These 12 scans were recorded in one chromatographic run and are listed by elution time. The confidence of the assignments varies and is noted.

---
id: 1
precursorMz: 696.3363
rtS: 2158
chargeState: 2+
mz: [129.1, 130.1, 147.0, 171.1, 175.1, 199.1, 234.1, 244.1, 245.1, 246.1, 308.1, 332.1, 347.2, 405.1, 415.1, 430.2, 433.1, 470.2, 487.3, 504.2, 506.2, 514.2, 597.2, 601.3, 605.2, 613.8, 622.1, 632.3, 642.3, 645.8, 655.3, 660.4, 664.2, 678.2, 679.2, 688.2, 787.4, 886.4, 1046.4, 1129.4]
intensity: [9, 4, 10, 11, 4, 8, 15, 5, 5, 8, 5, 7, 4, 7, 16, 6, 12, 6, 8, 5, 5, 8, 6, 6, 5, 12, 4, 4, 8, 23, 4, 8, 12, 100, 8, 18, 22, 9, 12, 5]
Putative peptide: TPM(ox)C(cam)VVSNGPVSK
Confidence in the match: very high
Error: -0.3 ppm
Explained intensity: 41%
Precursor neutral mass: 1390.658 Da
What each peak is:
645.8  y12^2+
787.4  y8
688.2  y7
234.1  y2
1046.4  y10
171.1  a2
147.0  y1
129.1  y1-H2O
886.4  y9
487.3  y5
199.1  b2
470.2  y5-NH3
430.2  y4
597.2  y11^2+
601.3  y6
506.2  b4
605.2  b5

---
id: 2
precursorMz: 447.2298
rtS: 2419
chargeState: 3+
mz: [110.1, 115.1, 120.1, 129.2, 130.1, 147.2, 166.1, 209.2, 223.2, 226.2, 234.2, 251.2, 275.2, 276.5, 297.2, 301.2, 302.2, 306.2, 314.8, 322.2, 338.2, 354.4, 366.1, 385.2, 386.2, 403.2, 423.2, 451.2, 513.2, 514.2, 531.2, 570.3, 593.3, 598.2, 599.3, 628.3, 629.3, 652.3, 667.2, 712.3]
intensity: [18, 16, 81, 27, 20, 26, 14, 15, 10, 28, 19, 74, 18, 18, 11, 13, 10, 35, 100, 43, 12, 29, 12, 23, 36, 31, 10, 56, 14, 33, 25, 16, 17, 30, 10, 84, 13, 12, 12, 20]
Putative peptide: LHAEFNPQQGAK
Confidence in the match: very high
Error: -0.4 ppm
Explained intensity: 73%
Precursor neutral mass: 1338.668 Da
What each peak is:
314.8  y6^2+
628.3  y6
120.1  F immonium
251.2  b2
451.2  b4
322.2  b3
386.2  y4-NH3
514.2  y5-NH3
403.2  y4
598.2  b5
226.2  b4^2+
147.2  y1
531.2  y5
385.2  y4-H2O
712.3  b6
275.2  y3
110.1  H immonium
570.3  a5
513.2  y5-H2O
629.3  y6 iso1
223.2  a2
599.3  b5 iso1
423.2  a4

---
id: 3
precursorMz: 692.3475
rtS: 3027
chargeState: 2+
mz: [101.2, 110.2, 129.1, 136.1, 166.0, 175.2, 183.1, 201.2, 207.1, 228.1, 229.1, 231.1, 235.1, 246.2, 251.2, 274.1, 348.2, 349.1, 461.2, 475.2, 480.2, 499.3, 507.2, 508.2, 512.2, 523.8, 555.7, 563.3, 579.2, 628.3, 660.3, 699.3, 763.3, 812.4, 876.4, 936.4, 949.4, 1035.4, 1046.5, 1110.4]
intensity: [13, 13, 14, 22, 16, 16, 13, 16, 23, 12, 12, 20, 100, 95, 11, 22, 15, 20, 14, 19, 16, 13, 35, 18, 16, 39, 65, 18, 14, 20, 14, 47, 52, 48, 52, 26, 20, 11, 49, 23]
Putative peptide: C(cam)LPHLAEAGM(ox)LR
Confidence in the match: very high
Error: +0.4 ppm
Explained intensity: 43%
Precursor neutral mass: 1382.680 Da
What each peak is:
246.2  a2
555.7  y10^2+
763.3  y7
876.4  y8
507.2  y9^2+
1110.4  y10
274.1  b2
949.4  b9
475.2  y4-NH3 or b9^2+
508.2  b4
563.3  y5
480.2  a4
175.2  y1
110.2  H immonium

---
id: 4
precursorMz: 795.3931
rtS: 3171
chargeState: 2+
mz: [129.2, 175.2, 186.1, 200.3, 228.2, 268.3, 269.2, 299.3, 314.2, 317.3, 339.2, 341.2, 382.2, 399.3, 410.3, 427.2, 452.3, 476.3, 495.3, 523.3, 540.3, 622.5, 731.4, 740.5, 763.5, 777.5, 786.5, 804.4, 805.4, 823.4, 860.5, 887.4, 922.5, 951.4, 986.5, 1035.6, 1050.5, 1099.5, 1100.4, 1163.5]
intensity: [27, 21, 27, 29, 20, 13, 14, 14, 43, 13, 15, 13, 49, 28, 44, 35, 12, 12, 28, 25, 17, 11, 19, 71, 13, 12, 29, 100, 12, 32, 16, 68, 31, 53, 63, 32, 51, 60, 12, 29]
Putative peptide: GAANILVM(ox)PNM(ox)EAAR
Confidence in the match: very high
Error: +0.9 ppm
Explained intensity: 49%
Precursor neutral mass: 1588.772 Da
What each peak is:
804.4  y7
951.4  y8
1050.5  y9
410.3  b5-NH3
314.2  b4
427.2  b5
200.3  b3
1163.5  y10
399.3  a5
129.2  b2
523.3  b6-NH3
175.2  y1
228.2  y2-H2O
731.4  y13^2+
540.3  b6
299.3  y3-H2O
317.3  y3
805.4  y7 iso1
476.3  y8^2+

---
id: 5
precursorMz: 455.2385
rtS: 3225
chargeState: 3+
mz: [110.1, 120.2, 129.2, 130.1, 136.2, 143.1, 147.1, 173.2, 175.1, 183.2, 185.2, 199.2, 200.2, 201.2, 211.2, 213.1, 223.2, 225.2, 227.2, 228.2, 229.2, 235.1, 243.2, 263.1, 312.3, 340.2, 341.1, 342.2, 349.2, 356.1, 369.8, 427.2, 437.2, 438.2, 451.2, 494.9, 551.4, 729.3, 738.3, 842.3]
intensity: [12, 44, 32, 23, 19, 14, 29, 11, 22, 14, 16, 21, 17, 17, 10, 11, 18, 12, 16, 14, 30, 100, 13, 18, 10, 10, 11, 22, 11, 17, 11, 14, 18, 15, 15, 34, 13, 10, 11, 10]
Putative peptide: DFLSYNHQVIK
Confidence in the match: very high
Error: +0.3 ppm
Explained intensity: 49%
Precursor neutral mass: 1362.694 Da
What each peak is:
235.1  a2
120.2  F immonium
494.9  y8^2+
129.2  y1-H2O
147.1  y1
342.2  y3-NH3
136.2  Y immonium
263.1  b2
451.2  y7^2+
243.2  y2-NH3
551.4  y9^2+
110.1  H immonium
369.8  y6^2+
738.3  y6

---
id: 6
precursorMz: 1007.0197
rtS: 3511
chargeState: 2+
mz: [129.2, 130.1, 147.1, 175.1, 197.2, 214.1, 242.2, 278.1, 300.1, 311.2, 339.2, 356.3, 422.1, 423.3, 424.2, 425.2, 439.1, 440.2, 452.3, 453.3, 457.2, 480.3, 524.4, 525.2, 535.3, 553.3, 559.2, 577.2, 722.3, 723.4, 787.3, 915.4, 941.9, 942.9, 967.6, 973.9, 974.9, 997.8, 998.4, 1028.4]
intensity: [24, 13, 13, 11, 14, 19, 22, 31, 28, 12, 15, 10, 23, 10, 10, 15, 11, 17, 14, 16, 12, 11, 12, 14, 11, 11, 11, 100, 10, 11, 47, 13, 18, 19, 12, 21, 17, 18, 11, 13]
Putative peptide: QLNTLGQDDIKPIPSDMK
Confidence in the match: very high
Error: +0.0 ppm
Explained intensity: 52%
From protein: Uncharacterized protein (SPN3US_0254, G5DEZ7)
Precursor neutral mass: 2012.025 Da
What each peak is:
577.2  y5
787.3  y7
278.1  y2
242.2  b2
942.9  y17^2+
214.1  a2
440.2  b4-NH3
339.2  b3-NH3
147.1  y1
915.4  y8
1028.4  y9
457.2  b4
439.1  b4-H2O
553.3  b5-NH3
559.2  y5-H2O
480.3  y4
722.3  y13^2+

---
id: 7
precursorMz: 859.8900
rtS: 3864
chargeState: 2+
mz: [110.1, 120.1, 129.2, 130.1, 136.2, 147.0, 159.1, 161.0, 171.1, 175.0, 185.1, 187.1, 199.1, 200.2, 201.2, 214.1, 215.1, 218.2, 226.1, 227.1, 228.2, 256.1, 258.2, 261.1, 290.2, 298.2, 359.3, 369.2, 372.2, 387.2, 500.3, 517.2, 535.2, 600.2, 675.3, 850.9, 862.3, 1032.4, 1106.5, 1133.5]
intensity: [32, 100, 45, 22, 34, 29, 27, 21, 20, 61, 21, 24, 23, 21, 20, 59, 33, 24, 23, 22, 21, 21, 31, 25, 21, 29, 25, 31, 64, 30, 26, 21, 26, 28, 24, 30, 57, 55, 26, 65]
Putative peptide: GMFSYTGLSEEQVDR
Confidence in the match: high
Error: +2.1 ppm
Explained intensity: 39%
Precursor neutral mass: 1717.765 Da
What each peak is:
120.1  F immonium
1133.5  y10
175.0  y1
862.3  y7
1032.4  y9
136.2  Y immonium
850.9  precursor-H2O^2+
500.3  y4-NH3
161.0  a2
290.2  y2
517.2  y4
171.1  b2-H2O

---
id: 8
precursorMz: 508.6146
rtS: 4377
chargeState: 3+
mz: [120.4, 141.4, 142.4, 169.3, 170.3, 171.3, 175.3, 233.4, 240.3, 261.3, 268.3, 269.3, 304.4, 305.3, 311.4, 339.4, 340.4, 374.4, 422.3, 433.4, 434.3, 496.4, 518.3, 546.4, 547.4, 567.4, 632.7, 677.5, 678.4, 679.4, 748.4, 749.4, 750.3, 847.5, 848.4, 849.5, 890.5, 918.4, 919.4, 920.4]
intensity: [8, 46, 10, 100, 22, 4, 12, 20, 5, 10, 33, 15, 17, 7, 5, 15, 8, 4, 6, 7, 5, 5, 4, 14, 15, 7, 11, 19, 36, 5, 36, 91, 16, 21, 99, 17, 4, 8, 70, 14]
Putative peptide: FIPYIIDC(cam)LNKK
Confidence in the match: low
Precursor neutral mass: 1522.822 Da
What each peak is:
632.7  y10^2+
261.3  b2 or b4^2+
374.4  b6^2+
890.5  y7

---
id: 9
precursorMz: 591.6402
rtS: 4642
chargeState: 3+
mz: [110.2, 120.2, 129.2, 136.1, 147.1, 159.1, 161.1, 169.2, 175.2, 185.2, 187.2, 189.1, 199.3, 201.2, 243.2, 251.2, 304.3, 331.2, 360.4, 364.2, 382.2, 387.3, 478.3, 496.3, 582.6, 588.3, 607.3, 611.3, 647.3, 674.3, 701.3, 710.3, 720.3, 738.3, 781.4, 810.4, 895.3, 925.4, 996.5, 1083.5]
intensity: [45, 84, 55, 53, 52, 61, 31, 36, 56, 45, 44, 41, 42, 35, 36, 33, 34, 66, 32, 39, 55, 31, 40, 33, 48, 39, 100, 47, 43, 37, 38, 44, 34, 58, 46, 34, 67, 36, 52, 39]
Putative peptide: HLMPQLESVFLM(ox)PSK
Confidence in the match: very high
Error: -0.7 ppm
Explained intensity: 35%
Precursor neutral mass: 1771.899 Da
What each peak is:
607.3  b5
120.2  F immonium
331.2  y3
738.3  y6
382.2  b3
147.1  y1
110.2  H immonium
478.3  y4
364.2  b3-H2O
720.3  b6
304.3  b5^2+
251.2  b2

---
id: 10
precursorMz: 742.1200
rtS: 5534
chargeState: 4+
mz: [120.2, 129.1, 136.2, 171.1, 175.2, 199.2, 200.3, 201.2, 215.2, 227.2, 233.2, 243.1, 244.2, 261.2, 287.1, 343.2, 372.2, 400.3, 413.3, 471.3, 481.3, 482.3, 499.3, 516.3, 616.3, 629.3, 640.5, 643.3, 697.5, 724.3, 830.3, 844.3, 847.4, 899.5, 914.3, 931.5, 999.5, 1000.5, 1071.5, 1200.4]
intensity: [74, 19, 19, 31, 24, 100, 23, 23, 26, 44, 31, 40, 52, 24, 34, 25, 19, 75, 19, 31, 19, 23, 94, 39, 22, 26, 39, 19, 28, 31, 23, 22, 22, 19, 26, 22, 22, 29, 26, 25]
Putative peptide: LLSDVQGEKIDEVFIGSC(cam)MTNIGHFR
Confidence in the match: high
Error: +1.2 ppm
Explained intensity: 40%
Precursor neutral mass: 2964.451 Da
What each peak is:
199.2  a2
499.3  y4-NH3
120.2  F immonium
227.2  b2
516.3  y4
640.5  y11^2+
215.2  b4^2+
629.3  y5
175.2  y1
844.3  y7 or b15^2+
931.5  b25^3+
372.2  y6^2+

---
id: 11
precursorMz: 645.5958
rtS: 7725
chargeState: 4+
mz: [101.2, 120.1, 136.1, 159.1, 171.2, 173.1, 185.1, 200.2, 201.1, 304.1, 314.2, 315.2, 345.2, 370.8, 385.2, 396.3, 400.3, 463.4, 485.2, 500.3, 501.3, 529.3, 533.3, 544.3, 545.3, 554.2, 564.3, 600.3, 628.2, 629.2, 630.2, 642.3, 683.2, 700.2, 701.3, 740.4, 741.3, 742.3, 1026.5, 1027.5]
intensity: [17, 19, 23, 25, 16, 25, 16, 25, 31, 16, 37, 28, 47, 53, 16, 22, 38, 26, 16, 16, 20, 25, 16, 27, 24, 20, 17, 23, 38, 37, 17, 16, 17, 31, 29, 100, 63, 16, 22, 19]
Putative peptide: QWWQAVSGALAELLSAQPVAQPTK
Confidence in the match: high
Error: -0.1 ppm
Explained intensity: 45%
Precursor neutral mass: 2578.354 Da
What each peak is:
740.4  y7
741.3  y7 iso1
370.8  y7^2+
345.2  y3
400.3  b6^2+
700.2  b5
544.3  y5
159.1  W immonium
173.1  y3^2+
1026.5  y10
501.3  b3
564.3  b10^2+
683.2  b5-NH3

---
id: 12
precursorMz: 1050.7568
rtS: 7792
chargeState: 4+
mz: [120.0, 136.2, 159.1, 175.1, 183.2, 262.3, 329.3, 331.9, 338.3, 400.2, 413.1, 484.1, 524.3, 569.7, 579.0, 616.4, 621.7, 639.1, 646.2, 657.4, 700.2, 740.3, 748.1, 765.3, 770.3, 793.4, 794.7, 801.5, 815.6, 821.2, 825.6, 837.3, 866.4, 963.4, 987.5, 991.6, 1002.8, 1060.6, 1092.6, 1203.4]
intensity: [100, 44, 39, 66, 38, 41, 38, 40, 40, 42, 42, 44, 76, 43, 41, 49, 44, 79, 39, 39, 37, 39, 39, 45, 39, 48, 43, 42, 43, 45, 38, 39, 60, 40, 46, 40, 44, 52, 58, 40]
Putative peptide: EAGIGFAM(ox)PVAPLFETLDDLNNADDVM(ox)TQLLNIDWYR
Confidence in the match: high
Error: +2.7 ppm
Explained intensity: 33%
Precursor neutral mass: 4198.998 Da
What each peak is:
120.0  F immonium
524.3  y3
175.1  y1
866.4  y6
1092.6  y8
1060.6  b11
793.4  b8
136.2  Y immonium
338.3  y2
646.2  b7
159.1  W immonium

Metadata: Material from Salmonella phage SPN3US was analysed. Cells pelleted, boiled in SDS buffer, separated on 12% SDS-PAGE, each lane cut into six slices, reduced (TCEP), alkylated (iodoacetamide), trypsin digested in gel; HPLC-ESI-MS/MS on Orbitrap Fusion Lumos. Recorded for this sample: material: cells; medium: M9CA medium with glucose. The digesting enzyme was trypsin. Measured on Orbitrap Fusion Lumos. Fragment tolerance: 0.5 m/z.